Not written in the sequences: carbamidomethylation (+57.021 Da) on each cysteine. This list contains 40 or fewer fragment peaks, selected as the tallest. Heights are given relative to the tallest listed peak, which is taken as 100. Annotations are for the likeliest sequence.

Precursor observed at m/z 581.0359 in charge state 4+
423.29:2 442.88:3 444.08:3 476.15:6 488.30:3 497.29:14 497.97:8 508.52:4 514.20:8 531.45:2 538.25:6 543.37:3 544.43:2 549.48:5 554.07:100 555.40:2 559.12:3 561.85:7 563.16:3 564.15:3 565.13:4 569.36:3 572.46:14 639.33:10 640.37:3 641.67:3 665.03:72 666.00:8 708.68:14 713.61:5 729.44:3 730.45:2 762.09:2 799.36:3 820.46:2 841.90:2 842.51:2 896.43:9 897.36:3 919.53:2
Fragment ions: 423.29 is y3; 538.25 is y4; 639.33 is y5; 799.36 is y6; 896.43 is y7; 497.29 is y8²⁺; 665.03 is b11²⁺; 713.61 is b12²⁺; 762.09 is b13²⁺; 841.90 is b14²⁺; 640.37 is y5 M+1; 897.36 is y7 M+1
Putative peptide: FLYVHHTYVPAPPCTDFTR
How sure: high
Chemical formula: C109H153N27O28S | Error: +2.0 ppm | Bond coverage: 6 of 18 | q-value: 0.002 | Protein match: N-acetylmuramoyl-L-alanine amidase (PGLYRP2, Q96PD5) | Protein positions: 406-424 | Organism: Homo sapiens | Termini: one end was not made by the enzyme | Order taken from the database: F1-A11, F17-R19

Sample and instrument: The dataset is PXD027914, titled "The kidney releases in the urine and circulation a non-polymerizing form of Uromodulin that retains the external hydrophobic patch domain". The sample was prepared from Homo sapiens. Experimental condition: method: Orbitrap Fusion Lumos, trypsin digest, CID. The peptides come from proteins digested with trypsin. Ions fragmented via CID. Fragments were measured at unit resolution, so match them within 0.5 m/z.